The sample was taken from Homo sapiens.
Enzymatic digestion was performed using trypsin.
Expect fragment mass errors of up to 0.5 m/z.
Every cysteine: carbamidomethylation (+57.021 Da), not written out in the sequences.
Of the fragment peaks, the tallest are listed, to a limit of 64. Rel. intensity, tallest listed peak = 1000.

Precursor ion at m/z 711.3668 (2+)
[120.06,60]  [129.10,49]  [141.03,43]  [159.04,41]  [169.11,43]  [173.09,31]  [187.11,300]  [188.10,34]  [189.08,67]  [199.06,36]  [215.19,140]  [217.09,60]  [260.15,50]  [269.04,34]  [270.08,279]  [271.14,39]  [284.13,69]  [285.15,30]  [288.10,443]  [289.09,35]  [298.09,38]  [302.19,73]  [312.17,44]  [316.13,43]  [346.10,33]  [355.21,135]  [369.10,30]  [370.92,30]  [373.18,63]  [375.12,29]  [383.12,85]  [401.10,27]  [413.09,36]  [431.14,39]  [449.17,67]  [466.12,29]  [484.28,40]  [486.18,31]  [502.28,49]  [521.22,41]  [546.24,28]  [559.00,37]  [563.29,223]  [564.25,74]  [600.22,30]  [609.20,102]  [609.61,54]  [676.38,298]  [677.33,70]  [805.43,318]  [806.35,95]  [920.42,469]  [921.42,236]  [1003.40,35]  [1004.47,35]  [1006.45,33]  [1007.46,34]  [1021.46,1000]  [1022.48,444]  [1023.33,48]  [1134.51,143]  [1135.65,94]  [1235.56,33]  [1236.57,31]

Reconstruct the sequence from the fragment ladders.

The uncharged mass of the precursor at m/z 711.3668 (2+) is 1420.719 Da.

y series (read from the C-terminus; start 19.018, water plus a proton):
y(n) 189.08: +170.06 = a gap, perhaps A + V, or G + L/I
y(n) 302.19: +113.11 = L/I
y(n) 449.17: +146.98 = F
y(n) 563.29: +114.12 = N
y(n) 676.38: +113.09 = L/I
y(n) 805.43: +129.05 = E
y(n) 920.42: +114.99 = D
y(n) 1021.46: +101.04 = T
y(n) 1134.51: +113.05 = L/I
y(n) 1235.56: +101.05 = T
Subtract the last y ion from the whole peptide (MH+): 186.17 = a gap, perhaps W, or A + D, or E + G, or S + V

b ions, from the N-terminus, starting at a proton (1.007):
b(n) 187.11: +186.10 = a gap, perhaps W, or A + D, or E + G, or S + V
b(n) 288.10: +100.99 = T
b(n) 401.10: +113.00 = L/I
b(n) 502.28: +101.18 = T

Sequence with mass gaps: [186.10 Da]TLTDELNFL[170.06 Da]. Leu and Ile weigh the same, so both are written L.

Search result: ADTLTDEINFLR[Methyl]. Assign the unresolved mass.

186.10 Da is AD, whose residues add up to 186.064.
170.06 Da is R[Methyl], whose residues add up to 170.117.
Total: 1420.720 Da calculated, 1420.719 Da from the precursor.

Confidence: 0.90
Ions assigned:
| m/z | ion |
|---|---|
| 1021.46 | y8 |
| 920.42 | y7 |
| 1022.48 | y8 isotope |
| 288.10 | b3 |
| 805.43 | y6 |
| 187.11 | b2 |
| 676.38 | y5 |
| 270.08 | b3-H2O |
| 921.42 | y7 isotope |
| 563.29 | y4 |
| 1134.51 | y9 |
| 609.20 | y10-H2O++ |
| 806.35 | y6 isotope |
| 1135.65 | y9 isotope |
| 383.12 | b4-H2O |
| 564.25 | y4 isotope |
| 302.19 | y2 |
| 677.33 | y5 isotope |
| 284.13 | y2-H2O |
| 189.08 | y1 |
| 449.17 | y3 |
| 373.18 | a4 |
| 120.06 | imm. F |
| 260.15 | a3 |
| 502.28 | b5 |
| 169.11 | b2-H2O |
| 159.04 | a2 |
| 484.28 | b5-H2O |
| 431.14 | y3-H2O |
| 1004.47 | y8-NH3 |
| 1003.40 | y8-H2O |
| 1235.56 | y10 |
| 1236.57 | y10 isotope |
| 546.24 | y4-NH3 |
| 401.10 | b4 |